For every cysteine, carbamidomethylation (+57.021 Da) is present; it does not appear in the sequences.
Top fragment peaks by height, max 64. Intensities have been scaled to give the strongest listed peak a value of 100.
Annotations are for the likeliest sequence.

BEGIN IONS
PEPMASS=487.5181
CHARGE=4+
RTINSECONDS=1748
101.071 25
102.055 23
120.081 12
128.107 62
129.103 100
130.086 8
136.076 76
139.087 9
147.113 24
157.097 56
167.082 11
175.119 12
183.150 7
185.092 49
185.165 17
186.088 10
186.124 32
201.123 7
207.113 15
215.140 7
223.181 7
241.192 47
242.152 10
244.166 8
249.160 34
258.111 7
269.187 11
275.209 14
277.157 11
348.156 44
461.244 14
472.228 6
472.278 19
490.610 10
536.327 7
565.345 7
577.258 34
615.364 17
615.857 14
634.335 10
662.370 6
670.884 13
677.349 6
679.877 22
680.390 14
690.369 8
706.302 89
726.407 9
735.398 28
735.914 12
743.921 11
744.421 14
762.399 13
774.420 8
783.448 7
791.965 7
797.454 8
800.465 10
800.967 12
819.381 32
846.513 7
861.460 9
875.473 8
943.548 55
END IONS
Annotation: y1 +K (147.113), y2 +K (275.209), y8 (943.548), y8^2+ (472.278), y9^2+ +K (536.327), y11^2+ +TG (615.364), y12^2+ +E (679.877), y13^2+ +Q (743.921), y14^2+ +L (800.465), b2 +[+42.0106]-AA (185.092), b3 +Y (348.156), b4 +L (461.244), b7 +QET (819.381), y1-H2O (129.103), y1-NH3 (130.086), y12-H2O^2+ (670.884), y13-NH3^2+ (735.398), b2-H2O (167.082), a2 (157.097), immonium Q (101.071), immonium E (102.055), immonium Y (136.076), y13^2+ iso1 (744.421), y14^2+ iso1 (800.967)
Call: [+42.0106]-AAYLQETGKPLDETLKK
Est. probability: 0.99
Calculated monoisotopic mass: 1946.0361 Da
Precursor mass error: +3.7 ppm
Intensity explained: 53%
Cleavages seen: 10 of 16
Order not shown by the fragments: A1-A2, P10-L15

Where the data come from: The specimen is from Homo sapiens. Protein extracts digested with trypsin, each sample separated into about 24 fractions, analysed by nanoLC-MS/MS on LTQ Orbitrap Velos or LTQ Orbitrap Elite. Digestion was done with trypsin. Which fragmentation method? HCD.